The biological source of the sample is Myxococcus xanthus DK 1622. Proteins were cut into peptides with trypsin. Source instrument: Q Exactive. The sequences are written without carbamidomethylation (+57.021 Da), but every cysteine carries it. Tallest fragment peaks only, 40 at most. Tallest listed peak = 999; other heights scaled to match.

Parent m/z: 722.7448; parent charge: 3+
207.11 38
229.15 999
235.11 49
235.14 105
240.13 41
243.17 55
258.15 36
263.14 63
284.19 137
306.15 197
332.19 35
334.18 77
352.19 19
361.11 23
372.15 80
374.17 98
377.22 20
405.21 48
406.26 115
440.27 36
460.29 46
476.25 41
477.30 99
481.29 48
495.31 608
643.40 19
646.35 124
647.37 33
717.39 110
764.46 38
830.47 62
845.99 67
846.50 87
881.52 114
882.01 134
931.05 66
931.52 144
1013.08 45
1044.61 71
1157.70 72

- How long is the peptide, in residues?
  20 residues in total.

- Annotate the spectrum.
  306.15 -> b3; 332.19 -> y3; 334.18 -> int(AYV); 377.22 -> a4; 405.21 -> b4; 460.29 -> y4; 476.25 -> b5; 643.40 -> y12++; 646.35 -> y6; 717.39 -> y7; 764.46 -> y14++; 830.47 -> y8; 845.99 -> y15++; 846.50 -> y15++ isotope; 881.52 -> y16++; 882.01 -> y16++ isotope; 931.05 -> y17++; 931.52 -> y9; 1044.61 -> y10; 1157.70 -> y11

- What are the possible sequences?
  AAYVAYIEKLLTLAGEKNAK
Confidence: secure

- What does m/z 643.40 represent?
  The ion y12++ accounts for m/z 643.40: the last 12 residues (KLLTLAGEKNAK), charge 2+.